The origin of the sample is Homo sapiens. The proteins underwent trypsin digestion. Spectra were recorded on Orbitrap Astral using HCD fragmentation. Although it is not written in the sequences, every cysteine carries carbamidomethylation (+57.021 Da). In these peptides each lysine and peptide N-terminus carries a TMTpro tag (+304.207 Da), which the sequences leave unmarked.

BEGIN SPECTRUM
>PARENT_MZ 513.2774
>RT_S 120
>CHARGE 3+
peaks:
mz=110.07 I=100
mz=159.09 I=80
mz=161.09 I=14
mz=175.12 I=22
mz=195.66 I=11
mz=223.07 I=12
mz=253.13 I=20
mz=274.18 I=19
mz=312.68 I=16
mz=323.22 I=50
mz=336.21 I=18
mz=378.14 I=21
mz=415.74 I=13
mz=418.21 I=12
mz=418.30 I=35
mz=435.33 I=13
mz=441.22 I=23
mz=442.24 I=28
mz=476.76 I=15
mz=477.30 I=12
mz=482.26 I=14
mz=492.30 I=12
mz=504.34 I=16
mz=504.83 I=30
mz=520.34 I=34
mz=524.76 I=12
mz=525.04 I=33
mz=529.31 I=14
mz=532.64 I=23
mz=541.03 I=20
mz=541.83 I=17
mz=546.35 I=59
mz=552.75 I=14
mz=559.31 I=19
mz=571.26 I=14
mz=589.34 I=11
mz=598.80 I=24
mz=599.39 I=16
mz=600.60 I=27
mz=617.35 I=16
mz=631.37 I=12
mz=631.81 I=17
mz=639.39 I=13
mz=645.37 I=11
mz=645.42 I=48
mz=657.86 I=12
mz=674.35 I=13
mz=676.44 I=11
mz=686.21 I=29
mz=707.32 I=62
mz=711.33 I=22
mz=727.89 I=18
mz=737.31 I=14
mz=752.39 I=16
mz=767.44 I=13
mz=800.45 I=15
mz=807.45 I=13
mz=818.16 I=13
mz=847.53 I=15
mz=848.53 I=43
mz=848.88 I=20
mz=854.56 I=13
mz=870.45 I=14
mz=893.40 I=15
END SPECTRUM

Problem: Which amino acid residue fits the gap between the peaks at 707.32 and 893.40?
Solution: The gap equals 186.08 and corresponds to tryptophan (W), which has a residue mass of 186.08.

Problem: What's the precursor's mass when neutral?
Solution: Using (m/z − 1.00728) × 3, the mass is 1536.810 Da.

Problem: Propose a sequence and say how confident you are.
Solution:
- IQVWHEEHR [99%]

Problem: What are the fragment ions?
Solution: H immonium (110.07) | W immonium (159.09) | y_5 (707.32) | b_2 (546.35) | b_3 (645.42) | b_1 (418.30) | y_3 (441.22) | y_1 (175.12) | y_6 (893.40)

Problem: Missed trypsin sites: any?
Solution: No missed cleavages.